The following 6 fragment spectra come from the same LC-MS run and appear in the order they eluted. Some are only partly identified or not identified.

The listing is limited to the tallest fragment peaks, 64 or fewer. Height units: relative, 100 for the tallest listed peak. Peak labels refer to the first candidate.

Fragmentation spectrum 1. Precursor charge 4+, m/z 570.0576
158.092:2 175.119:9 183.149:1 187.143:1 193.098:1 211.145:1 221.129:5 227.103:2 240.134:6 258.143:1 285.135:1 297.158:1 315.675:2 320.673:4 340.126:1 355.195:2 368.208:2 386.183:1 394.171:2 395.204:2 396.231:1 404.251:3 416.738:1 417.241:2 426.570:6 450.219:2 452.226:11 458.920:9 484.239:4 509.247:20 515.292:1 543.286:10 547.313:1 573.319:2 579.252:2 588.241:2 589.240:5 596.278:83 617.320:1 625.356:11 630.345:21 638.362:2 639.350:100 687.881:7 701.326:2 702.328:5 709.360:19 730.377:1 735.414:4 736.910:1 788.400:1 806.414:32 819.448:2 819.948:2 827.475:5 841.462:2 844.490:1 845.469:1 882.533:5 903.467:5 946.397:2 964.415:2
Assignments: 175.12 y1, 395.20 y3, 452.23 y4, 509.25 y5, 596.28 y6, 709.36 y7, 806.41 y8, 903.47 y9, 819.45 y16++, 543.29 b4, 320.67 b5++, 547.31 b9++, 639.35 b11++, 426.57 b11+++, 687.88 b12++, 458.92 b12+++, 841.46 b15++, 158.09 y1-NH3, 579.25 y6-NH3, 788.40 y8-H2O, 396.23 b3-H2O, 630.35 b11-H2O++, 515.29 a4, 183.15 PI-CO internal, 211.15 PI internal, 227.10 EP internal, 240.13 KE-H2O internal, 258.14 KE internal, 355.20 PISG internal, 484.24 KEEP internal, 638.36 PSLRP[+15.9949]A internal, 819.95 y16++ iso1
Best match: RKEEPPSLRP[+15.9949]APPPISGGGYR, low; RKEEPP[+15.9949]SLRPAPPPISGGGYR, very low
Same sequence; the site is what is uncertain.

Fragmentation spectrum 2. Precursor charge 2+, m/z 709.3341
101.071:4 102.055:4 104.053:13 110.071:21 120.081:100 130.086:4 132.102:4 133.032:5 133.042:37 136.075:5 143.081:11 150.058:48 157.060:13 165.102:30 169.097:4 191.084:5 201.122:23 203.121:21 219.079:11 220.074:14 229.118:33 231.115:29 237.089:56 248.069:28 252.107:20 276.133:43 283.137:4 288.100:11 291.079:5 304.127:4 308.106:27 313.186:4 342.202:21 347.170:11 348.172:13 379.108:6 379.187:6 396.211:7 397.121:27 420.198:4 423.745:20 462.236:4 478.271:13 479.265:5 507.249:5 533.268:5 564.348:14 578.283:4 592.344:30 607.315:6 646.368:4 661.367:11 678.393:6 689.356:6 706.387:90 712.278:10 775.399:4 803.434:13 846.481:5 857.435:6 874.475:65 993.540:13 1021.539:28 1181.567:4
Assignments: 150.06 y1, 237.09 y2, 397.12 y3, 712.28 y6, 229.12 b2, 342.20 b3, 592.34 b5, 706.39 b6, 803.43 b7, 874.48 b8, 1021.54 b9, 1181.57 b10, 219.08 y2-H2O, 379.11 y3-H2O, 689.36 b6-NH3, 201.12 a2, 564.35 a5, 678.39 a6, 846.48 a8, 169.10 PA internal, 220.07 C[+57.0215]S-CO internal, 248.07 C[+57.0215]S internal, 252.11 HN internal, 283.14 NPA internal, 308.11 FC[+57.0215] internal, 420.20 HNPA internal, 102.06 Imm-E, 104.05 Imm-M, 110.07 Imm-H, 120.08 Imm-F, 133.04 Imm-C(cam)
Best match: VELLHNPAFC[+57.0215]SM, very high
Matched intensity: 70%; Order not fixed by the main ion series: V1-E2, L4-H5

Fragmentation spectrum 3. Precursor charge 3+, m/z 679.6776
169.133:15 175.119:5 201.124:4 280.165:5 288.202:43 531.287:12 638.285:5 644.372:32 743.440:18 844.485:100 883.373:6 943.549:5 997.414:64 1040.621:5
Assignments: 175.12 y1, 288.20 y2, 531.29 y4, 644.37 y5, 743.44 y6, 844.49 y7, 943.55 y8, 1040.62 y9, 638.29 b6, 883.37 b9, 997.41 b10, 201.12 VT internal
Best match: TDGLHNMGGNPVTVIQDIR, very high
Matched intensity: 93%; Order not fixed by the main ion series: T1-N6, M7-G9, Q16-D17

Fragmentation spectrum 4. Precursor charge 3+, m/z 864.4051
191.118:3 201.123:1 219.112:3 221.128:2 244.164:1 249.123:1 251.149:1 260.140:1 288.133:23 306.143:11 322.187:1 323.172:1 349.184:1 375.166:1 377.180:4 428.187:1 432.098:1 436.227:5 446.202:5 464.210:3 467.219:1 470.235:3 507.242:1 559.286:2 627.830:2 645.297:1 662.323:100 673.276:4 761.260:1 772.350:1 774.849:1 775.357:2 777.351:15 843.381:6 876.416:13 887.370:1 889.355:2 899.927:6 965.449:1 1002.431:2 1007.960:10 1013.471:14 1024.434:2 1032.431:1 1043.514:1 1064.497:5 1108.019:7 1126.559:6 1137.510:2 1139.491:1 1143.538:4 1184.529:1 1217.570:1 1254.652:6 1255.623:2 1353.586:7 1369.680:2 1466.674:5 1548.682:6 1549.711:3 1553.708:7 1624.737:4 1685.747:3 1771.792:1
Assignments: 322.19 y2, 436.23 y3, 662.32 y5, 777.35 y6, 876.42 y7, 1013.47 y8, 507.24 y8++, 1126.56 y9, 1548.68 y12, 774.85 y12++, 1685.75 y13, 843.38 y13++, 899.93 y14++, 1007.96 y16++, 1064.50 y17++, 1108.02 y18++, 1143.54 y19++, 306.14 b3, 377.18 b4, 464.21 b5, 1043.51 b10, 965.45 b17++, 645.30 y5-NH3, 288.13 b3-H2O, 446.20 b5-H2O, 559.29 b6-H2O, 775.36 b8-H2O, 349.18 a4, 191.12 FA-CO internal, 201.12 SL internal, 219.11 FA internal, 221.13 TF-CO internal, 249.12 TF internal, 251.15 LH internal
Best match: GTFASLSELHC[+47.9847]DRLHVDPENFR, high
Matched intensity: 80%; Order not fixed by the main ion series: G1-F3, S7-E8, C11-R13, P18-E19, F21-R22

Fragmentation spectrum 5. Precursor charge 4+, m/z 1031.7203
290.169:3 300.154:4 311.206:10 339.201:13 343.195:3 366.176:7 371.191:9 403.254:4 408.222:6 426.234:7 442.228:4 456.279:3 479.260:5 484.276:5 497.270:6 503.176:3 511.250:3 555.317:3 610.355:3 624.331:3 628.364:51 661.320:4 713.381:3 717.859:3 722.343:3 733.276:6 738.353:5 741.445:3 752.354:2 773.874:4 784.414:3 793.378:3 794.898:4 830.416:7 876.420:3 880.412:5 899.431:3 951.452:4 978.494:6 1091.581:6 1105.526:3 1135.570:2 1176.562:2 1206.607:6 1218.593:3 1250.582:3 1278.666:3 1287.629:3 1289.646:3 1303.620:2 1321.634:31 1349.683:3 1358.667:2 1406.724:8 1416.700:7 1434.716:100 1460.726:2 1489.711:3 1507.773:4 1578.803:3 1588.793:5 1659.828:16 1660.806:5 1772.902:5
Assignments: 752.35 y6, 899.43 y7, 1489.71 y12
Best match: GHGALNDLTFTEEVDMEEM[+15.9949]DAALKEQGYIFGDYIER picked at isotope +1, very low; GHGALNDLTFTEEVDM[+15.9949]EEMDAALKEQGYIFGDYIER picked at isotope +1, very low; GHGALN[+0.9840]DLTFTEEVDM[+15.9949]EEMDAALKEQGYIFGDYIER, very low

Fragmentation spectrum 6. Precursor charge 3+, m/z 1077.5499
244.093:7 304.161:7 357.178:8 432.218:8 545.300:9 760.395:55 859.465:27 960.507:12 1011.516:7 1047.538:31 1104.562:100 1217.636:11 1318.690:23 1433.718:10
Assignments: 304.16 y2, 432.22 y3, 545.30 y4, 760.40 y6, 859.47 y7, 960.51 y8, 1047.54 y9, 1104.56 y10, 1217.64 y11, 1318.69 y12, 1433.72 y13, 244.09 b3-H2O, 357.18 b4-H2O, 1011.52 b10-NH3
Best match: SSSLGQQLNLNLLENWDTLGSTVSQLQER, high
Matched intensity: 100%; Order not fixed by the main ion series: S1-W16, S24-Q25, E28-R29

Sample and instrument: Protein digestion was performed with trypsin. The mass spectrometer was Q Exactive Plus.